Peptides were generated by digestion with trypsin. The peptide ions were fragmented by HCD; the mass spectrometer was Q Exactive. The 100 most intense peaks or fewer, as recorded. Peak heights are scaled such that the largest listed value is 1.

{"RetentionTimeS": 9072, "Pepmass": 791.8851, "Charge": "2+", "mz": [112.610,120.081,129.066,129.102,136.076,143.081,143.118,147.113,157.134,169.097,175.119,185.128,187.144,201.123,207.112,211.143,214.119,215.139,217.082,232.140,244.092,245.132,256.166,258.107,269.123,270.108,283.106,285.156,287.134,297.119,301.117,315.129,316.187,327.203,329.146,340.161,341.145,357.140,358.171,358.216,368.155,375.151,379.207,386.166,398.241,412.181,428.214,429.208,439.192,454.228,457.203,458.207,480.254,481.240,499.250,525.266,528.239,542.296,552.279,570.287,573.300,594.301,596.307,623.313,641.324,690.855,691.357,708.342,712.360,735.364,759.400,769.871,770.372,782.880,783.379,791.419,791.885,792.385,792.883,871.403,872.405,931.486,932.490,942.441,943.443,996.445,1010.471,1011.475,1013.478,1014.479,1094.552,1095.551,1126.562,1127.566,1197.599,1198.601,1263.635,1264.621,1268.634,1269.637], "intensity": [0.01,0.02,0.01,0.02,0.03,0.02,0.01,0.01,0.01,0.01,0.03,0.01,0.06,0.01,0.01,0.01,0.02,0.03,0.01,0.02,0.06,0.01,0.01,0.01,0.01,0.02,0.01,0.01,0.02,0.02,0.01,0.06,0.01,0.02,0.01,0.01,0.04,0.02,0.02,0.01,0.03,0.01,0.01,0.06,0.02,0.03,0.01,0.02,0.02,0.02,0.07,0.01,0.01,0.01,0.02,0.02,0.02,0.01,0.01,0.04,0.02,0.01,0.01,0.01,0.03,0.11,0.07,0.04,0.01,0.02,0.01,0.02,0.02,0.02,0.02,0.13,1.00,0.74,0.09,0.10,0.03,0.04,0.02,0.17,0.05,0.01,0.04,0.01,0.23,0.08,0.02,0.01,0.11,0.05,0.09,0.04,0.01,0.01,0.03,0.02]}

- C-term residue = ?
  Arginine, i.e. R.

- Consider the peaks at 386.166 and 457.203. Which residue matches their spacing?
  Spacing 71.037 -> alanine (A), residue mass 71.037.

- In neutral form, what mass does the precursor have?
  1581.756 Da [(m/z − 1.00728) × 2].

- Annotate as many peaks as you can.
  imm. F = 120.081, b2 = 129.066, imm. Y = 136.076, AA internal = 143.081, AL-CO internal = 157.134, y1 = 175.119, AL internal = 185.128, AAA internal = 214.119, y2 = 232.140, b3 = 244.092, AAL internal = 256.166, DAA internal = 258.107, a4 = 287.134, b4-H2O = 297.119, b4 = 315.129, AAAL internal = 327.203, DAAA internal = 329.146, a5 = 358.171, b5-H2O = 368.155, y3 = 379.207, b5 = 386.166, a6 = 429.208, b6-H2O = 439.192, b6 = 457.203, b6 isotope = 458.207, y4 = 480.254, a7 = 542.296, b7-H2O = 552.279, b7 = 570.287, y5 = 594.301, b8-H2O = 623.313, b8 = 641.324, y6 = 708.342, b9 = 712.360, precursor-H2O++ = 782.880, precursor-H2O++ isotope = 783.379, precursor++ = 791.885, precursor++ isotope = 792.385, precursor++ 2nd isotope = 792.883, y7 = 871.403, y7 isotope = 872.405, y8 = 942.441, y8 isotope = 943.443, y9-NH3 = 996.445, y9 = 1013.478, y9 isotope = 1014.479, y10 = 1126.562, y10 isotope = 1127.566, y11 = 1197.599, y11 isotope = 1198.601, y12 = 1268.634, y12 isotope = 1269.637

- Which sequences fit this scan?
  AGDAAALAAYNNTFGR (confidence 99%)

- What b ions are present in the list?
  b2, b3, b4, b5, b6, b7, b8 and b9.

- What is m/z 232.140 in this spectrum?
  You are looking at y2 at m/z 232.140, which corresponds to the last 2 residues (GR), charge 1+.

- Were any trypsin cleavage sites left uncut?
  None were missed.